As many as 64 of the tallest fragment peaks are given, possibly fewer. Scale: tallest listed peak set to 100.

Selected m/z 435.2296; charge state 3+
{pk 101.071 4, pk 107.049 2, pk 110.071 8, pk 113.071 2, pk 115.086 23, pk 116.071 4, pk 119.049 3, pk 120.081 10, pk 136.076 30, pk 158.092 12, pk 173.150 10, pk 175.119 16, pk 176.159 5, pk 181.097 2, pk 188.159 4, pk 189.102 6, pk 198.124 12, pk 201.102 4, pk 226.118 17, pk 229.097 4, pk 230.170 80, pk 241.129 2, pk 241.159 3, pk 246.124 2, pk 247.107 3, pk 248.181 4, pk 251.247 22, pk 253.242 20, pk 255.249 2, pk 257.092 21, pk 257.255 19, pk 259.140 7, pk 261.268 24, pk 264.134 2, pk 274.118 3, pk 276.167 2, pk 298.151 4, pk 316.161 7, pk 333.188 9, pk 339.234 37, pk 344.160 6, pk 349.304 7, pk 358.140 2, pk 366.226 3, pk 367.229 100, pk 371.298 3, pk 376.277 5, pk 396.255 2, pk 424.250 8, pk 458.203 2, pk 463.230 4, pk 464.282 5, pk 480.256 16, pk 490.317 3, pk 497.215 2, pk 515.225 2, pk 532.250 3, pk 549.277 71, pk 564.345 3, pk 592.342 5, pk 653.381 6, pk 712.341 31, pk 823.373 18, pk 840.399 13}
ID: [TMT6plex]-HPQYS[Dehydrated]FGTR
Certainty: 90%
Formula: C57[13C]4H87N16[15N]O15 | Precursor error: -0.2 ppm | Intensity explained: 68% | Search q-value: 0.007 | Organism: Mytilus galloprovincialis | Order not shown by the fragments: none
Interpreted peaks: immonium Q (101.071) | immonium H (110.071) | immonium F (120.081) | immonium Y (136.076) | y1-NH3 (158.092) | y1 (175.119) | PQ-CO internal (198.124) | PQ internal (226.118) | whole tag (230.170) | y2-NH3 (259.140) | S[Dehydrated]FG internal (274.118) | y2 (276.167) | y3-NH3 (316.161) | y3 (333.188) | a1 (339.234) | b1 (367.229) | PQYS[Dehydrated] internal (458.203) | y4-NH3 (463.230) | b2 (464.282) | y4 (480.256) | y5-NH3 (532.250) | y5 (549.277) | a3 (564.345) | b3 (592.342) | y6 (712.341) | y7-NH3 (823.373) | y7 (840.399)

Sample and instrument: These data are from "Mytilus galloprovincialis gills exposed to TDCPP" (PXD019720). The biological material was derived from Mytilus galloprovincialis. The peptides come from proteins digested with trypsin. Note that the instrument was LTQ Orbitrap Elite.